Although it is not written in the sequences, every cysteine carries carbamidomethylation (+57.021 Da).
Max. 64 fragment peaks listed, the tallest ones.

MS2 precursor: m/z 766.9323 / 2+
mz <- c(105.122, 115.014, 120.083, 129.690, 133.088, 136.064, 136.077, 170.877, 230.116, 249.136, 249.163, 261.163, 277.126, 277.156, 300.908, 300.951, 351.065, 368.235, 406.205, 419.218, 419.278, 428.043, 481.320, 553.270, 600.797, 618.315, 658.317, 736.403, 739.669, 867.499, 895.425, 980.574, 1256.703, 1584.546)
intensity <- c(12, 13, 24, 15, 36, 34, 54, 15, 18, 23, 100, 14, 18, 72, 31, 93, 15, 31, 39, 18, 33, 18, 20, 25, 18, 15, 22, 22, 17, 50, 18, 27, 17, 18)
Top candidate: YLEFISDAIIHVL
Confidence in the match: high, 99%
Elemental formula: C74H113N15O20
Error: +14.0 ppm
Share of listed intensity explained: 48%
From protein: Myoglobin (MB, P68082)
Residues: 104-116
Organism: Equus caballus
Order taken from the database: Y1-L2, S6-I9, H11-L13
Assignments:
249.163 a2
277.156 b2
136.077 imm(Y)
867.499 y8
406.205 b3
368.235 y3
980.574 y9
553.270 b4
120.083 imm(F)
481.320 y4
1256.703 y11
261.163 FI internal

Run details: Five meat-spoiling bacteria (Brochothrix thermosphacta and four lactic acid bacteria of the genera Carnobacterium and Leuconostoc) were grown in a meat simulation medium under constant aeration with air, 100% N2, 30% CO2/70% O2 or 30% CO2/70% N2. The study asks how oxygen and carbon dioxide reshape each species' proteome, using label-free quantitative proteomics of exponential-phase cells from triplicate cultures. Conditions of this sample: material: bacterial cells; medium: meat simulation medium; time: exponential growth phase. Proteins were proteolysed with trypsin. How were the spectra acquired? On Q Exactive HF-X, using HCD.